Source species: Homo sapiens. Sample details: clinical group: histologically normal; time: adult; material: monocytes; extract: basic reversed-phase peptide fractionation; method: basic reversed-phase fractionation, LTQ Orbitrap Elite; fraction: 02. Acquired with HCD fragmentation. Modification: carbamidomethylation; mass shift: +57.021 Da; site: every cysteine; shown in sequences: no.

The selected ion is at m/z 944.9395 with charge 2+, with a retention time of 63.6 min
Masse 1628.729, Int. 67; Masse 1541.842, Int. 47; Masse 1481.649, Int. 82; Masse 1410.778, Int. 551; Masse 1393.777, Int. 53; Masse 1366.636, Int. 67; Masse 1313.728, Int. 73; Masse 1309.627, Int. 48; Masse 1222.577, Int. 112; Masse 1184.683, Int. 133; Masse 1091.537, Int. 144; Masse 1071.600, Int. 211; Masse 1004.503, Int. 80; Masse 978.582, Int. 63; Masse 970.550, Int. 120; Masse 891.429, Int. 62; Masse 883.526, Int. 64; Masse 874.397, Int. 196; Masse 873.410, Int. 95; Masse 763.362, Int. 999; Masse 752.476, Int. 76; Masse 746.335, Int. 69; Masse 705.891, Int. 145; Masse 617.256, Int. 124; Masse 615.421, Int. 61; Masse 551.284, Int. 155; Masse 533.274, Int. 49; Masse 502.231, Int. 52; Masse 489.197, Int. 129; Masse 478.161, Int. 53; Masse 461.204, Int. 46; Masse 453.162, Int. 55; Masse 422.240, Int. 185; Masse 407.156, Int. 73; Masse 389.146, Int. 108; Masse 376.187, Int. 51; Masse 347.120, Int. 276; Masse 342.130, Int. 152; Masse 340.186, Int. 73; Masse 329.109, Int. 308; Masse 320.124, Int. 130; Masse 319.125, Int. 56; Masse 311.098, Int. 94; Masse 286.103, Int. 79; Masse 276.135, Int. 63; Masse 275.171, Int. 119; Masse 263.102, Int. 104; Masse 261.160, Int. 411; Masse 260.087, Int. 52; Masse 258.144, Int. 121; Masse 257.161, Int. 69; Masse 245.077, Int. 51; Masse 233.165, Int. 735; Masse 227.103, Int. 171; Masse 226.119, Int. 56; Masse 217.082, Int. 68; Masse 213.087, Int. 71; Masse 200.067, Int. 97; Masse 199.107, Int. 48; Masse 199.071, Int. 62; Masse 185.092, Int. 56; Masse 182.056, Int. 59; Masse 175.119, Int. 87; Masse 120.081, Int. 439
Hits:
- FLFDGSMSLQPDEFQK [99%]
Mods: none | Error: -3.6 ppm | From protein: Integrin alpha-L (ITGAL, P20701) | Protein's organism: Homo sapiens | Precursor neutral mass: 1887.864 Da | Residues the ladder does not order: F1-L2, G5-S6, P11-D12, Q15-K16
Peak labels:
* 120.081 = imm F
* 185.092 = PD-CO internal
* 213.087 = PD internal
* 217.082 = DE-CO internal
* 226.119 = QP internal
* 233.165 = a2
* 245.077 = DE internal
* 257.161 = y2-H2O
* 258.144 = y2-NH3
* 260.087 = DGS internal
* 261.160 = b2
* 263.102 = FD internal
* 275.171 = y2
* 276.135 = FQ internal
* 320.124 = FDG internal
* 342.130 = PDE internal
* 376.187 = LFD internal
* 407.156 = FDGS internal
* 422.240 = y3
* 489.197 = PDEF internal
* 533.274 = y4-H2O
* 551.284 = y4
* 617.256 = PDEFQ internal
* 746.335 = y6-NH3
* 763.362 = y6
* 873.410 = y7-H2O
* 874.397 = y7-NH3
* 891.429 = y7
* 1004.503 = y8
* 1091.537 = y9
* 1222.577 = y10
* 1366.636 = y12
* 1481.649 = y13
* 1628.729 = y14